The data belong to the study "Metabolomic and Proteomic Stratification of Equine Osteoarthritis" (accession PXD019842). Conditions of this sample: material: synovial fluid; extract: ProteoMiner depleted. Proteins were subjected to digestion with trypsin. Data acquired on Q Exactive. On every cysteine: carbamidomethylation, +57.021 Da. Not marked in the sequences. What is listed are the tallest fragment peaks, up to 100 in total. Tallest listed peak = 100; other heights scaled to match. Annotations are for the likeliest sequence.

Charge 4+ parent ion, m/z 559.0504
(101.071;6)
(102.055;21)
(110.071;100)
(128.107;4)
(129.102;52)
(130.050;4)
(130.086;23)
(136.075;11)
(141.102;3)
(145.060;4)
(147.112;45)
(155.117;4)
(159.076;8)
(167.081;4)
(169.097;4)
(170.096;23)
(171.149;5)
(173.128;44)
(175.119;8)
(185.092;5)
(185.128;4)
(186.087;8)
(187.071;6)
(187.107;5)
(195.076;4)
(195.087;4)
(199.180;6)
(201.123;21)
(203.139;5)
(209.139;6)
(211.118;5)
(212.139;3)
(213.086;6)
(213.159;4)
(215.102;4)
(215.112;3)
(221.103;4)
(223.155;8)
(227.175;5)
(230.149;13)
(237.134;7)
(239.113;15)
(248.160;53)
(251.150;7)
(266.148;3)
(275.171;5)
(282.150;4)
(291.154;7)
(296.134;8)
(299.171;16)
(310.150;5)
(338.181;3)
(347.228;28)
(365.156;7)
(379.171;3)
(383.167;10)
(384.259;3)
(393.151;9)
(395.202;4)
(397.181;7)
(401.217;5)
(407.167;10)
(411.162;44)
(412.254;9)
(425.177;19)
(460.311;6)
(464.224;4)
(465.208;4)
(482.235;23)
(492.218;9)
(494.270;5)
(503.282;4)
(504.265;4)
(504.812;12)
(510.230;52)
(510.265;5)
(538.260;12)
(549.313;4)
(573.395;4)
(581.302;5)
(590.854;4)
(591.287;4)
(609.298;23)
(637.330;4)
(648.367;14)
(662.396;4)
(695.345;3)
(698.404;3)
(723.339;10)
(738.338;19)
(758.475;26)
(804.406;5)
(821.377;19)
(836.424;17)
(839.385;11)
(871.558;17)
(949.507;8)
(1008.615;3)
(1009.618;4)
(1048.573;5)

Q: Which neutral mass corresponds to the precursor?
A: 2232.172 Da, where the mass equals 4 times (m/z − 1.00728).

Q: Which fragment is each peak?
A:
147.11: y1 +K
248.16: y2 +T
347.23: y3 +V
460.31: y4 +I
573.40: y5 +L
758.48: y7 +GQ
871.56: y8 +I
1008.62: y9 +H
504.81: y9++
590.85: y11++ +AT
648.37: y12++ +D
411.16: b4
510.23: b5 +V
609.30: b6 +V
738.34: b7 +E
839.39: b8 +T
129.10: y1-H2O
130.09: y1-NH3
230.15: y2-H2O
393.15: b4-H2O
492.22: b5-H2O
591.29: b6-H2O
821.38: b8-H2O
145.06: a2
383.17: a4
482.24: a5
581.30: a6
159.08: GT internal
173.13: TV-CO internal
186.09: GQ internal
187.07: DA internal
187.11: VD-CO internal
199.18: LI-CO internal
201.12: TV internal
209.14: HV-CO internal
211.12: TH-CO internal
213.16: IV internal
215.10: VD internal
221.10: TH-H2O internal
223.16: HI-CO internal
227.18: LI internal
237.13: HV internal
239.11: TH internal
251.15: HI internal
296.13: GTH internal
299.17: IGQ internal
310.15: ATH internal
338.18: THV internal
395.20: GTHV internal
412.25: IGQL internal
425.18: DATH internal
101.07: imm. Q
102.06: imm. E
110.07: imm. H

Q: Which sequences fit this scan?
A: DGTHVVETVDATHIGQLIVTK (prob. 0.99)

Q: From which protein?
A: Coagulation factor XIII A chain (F13A1, F6UZI2), residues 448 to 468.